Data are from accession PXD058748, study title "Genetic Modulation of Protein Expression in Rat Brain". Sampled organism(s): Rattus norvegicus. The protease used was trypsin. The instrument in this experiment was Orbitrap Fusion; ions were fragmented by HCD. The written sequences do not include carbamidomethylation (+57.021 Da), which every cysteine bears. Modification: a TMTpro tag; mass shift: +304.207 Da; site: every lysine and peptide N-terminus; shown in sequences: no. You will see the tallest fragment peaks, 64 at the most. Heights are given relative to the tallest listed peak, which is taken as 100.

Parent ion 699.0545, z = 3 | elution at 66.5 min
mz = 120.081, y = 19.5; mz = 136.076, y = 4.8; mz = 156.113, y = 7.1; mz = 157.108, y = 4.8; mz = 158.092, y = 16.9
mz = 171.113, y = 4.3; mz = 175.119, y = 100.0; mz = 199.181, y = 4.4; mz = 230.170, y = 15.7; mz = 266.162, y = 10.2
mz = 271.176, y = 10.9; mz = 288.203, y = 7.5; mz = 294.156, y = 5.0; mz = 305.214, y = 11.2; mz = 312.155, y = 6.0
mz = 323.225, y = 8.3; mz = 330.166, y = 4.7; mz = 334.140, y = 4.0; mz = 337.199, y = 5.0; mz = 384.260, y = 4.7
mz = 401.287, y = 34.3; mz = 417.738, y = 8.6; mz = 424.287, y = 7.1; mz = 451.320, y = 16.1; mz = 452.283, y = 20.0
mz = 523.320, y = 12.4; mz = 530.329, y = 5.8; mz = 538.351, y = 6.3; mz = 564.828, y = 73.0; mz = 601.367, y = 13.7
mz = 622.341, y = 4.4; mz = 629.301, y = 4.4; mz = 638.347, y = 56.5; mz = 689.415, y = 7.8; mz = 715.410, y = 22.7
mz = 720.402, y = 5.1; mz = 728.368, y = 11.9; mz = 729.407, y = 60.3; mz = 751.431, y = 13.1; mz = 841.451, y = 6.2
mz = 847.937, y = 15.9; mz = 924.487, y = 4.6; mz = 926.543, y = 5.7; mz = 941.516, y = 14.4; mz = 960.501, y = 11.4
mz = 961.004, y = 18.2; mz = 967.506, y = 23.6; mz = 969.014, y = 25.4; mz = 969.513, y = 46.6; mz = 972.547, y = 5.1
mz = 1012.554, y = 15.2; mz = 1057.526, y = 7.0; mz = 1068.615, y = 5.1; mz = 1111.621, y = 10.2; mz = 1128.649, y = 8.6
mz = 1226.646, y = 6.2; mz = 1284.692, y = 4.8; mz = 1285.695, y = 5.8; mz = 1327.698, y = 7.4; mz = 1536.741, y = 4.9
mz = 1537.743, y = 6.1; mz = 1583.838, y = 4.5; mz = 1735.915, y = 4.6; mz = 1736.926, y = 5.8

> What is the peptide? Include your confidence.
FADLTDVASRNAELLR [99%]

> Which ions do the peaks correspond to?
120.081: immonium F | 157.108: y1-H2O | 158.092: y1-NH3 | 171.113: internal VA | 175.119: y1 | 271.176: y2-NH3 | 288.203: y2 | 305.214: whole tag | 312.155: internal DLT-H2O | 330.166: internal DLT | 384.260: y3-NH3 | 401.287: y3 | 424.287: a1 | 452.283: b1 | 523.320: b2 | 530.329: y4 | 564.828: y10++ | 601.367: y5 | 622.341: y11++ | 638.347: b3 | 715.410: y6 | 720.402: y13-H2O++ | 729.407: y13++ | 751.431: b4 | 847.937: b13++ | 941.516: y8-NH3 | 967.506: b6 | 1012.554: y9-NH3 | 1111.621: y10-NH3 | 1128.649: y10 | 1226.646: y11-NH3 | 1327.698: y12-NH3